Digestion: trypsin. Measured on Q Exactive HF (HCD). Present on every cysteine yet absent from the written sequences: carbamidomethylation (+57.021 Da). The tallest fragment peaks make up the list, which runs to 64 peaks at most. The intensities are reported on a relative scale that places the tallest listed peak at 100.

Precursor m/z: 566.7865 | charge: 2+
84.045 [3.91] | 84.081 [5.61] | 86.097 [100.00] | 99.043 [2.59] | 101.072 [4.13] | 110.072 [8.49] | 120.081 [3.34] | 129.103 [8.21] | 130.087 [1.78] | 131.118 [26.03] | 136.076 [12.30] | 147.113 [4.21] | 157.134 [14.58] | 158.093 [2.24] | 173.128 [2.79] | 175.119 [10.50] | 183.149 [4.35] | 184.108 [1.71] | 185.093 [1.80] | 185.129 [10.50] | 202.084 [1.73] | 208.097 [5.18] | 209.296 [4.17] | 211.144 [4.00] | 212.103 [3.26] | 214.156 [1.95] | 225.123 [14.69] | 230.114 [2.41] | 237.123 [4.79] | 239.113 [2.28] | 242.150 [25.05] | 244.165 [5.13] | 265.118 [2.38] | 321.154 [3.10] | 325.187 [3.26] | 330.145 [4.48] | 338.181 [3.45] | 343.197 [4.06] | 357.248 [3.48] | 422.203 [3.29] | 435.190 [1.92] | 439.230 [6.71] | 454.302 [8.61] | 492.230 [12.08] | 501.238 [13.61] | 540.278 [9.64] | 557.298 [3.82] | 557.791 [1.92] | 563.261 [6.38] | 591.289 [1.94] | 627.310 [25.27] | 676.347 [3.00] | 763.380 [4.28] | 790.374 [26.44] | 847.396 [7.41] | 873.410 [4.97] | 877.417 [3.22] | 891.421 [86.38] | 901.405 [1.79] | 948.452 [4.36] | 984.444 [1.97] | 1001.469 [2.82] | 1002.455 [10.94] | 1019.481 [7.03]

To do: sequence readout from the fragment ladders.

For the precursor at m/z 566.7865 in charge state 2+, the neutral mass is 1131.558 Da.

y fragments, read from the C-terminus, starting with one water and one proton (19.018):
y1 175.119: +156.101 = R
y2 338.181: +163.062 = Y
y3 439.230: +101.049 = T
y4 540.278: +101.048 = T
y5 627.310: +87.032 = S
y6 790.374: +163.064 = Y
y7 891.421: +101.047 = T
y8 1019.481: +128.060 = Q
Beyond the last y ion, up to the whole peptide (MH+): 113.08 = L/I

b ions in order from the N-terminus, measured from a proton (1.007):
b2 242.150: +241.143 = a gap (could be L/I + Q, in either order)
b3 343.197: +101.047 = T

This spectrum was matched to IQTYSTTYR, which has a computed mass of 1131.556 Da. Note that the steps do not separate L from I.

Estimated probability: 99%
Interpreted peaks: y_1 at 175.12 | y_2 at 338.18 | y_3 at 439.23 | y_4 at 540.28 | y_5 at 627.31 | y_6 at 790.37 | y_7 at 891.42 | y_8 at 1019.48 | b_2 at 242.15 | b_3 at 343.20 | y_1-NH3 at 158.09 | y_2-NH3 at 321.15 | y_3-NH3 at 422.20 | y_7-H2O at 873.41 | y_8-H2O at 1001.47 | y_8-NH3 at 1002.46 | y_8-H2O^2 at 501.24 | b_2-NH3 at 225.12 | b_3-H2O at 325.19 | a_2 at 214.16 | internal QT-H2O at 212.10 | internal QT at 230.11 | internal TY-CO at 237.12 | internal TY at 265.12 | imm(Q-NH3) at 84.05 | imm(L/I) at 86.10 | imm(Q) at 101.07 | imm(Y) at 136.08